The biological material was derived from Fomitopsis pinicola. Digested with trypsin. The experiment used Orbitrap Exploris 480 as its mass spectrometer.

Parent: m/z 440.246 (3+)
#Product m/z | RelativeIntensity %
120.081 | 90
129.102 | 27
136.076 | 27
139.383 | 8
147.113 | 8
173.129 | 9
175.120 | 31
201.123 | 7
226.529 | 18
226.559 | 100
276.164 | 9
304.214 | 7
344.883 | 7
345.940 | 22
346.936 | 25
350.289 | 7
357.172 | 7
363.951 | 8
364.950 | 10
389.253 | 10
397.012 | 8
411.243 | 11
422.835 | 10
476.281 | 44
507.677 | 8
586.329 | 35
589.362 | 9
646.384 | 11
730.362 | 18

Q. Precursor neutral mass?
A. 1317.716 Da. Working: subtract the proton mass 1.00728 from the m/z, then multiply by 3.

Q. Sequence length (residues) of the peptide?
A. Residues: 12.

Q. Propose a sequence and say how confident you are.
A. FGRPQSGLSLTR
How sure: 99%

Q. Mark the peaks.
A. 175.12 y1, 276.16 y2, 389.25 y3, 476.28 y4, 589.36 y5, 646.38 y6, 586.33 y11^2+, 730.36 b7, 357.17 b7-NH3^2+, 173.13 int(LS-CO), 201.12 int(LS), 120.08 immonium F

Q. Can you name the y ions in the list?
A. y1, y2, y3, y4, y5, y6 and y11.

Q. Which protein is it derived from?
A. Nucleoporin Nup133/Nup155-like C-terminal domain-containing protein (DAEQUDRAFT_709105, A0A165R1A5, Daedalea quercina), residues 257 to 268; the same sequence is also encoded elsewhere (other genes: 1).

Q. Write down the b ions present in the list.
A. b7.

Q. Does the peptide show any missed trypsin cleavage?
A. No site was missed.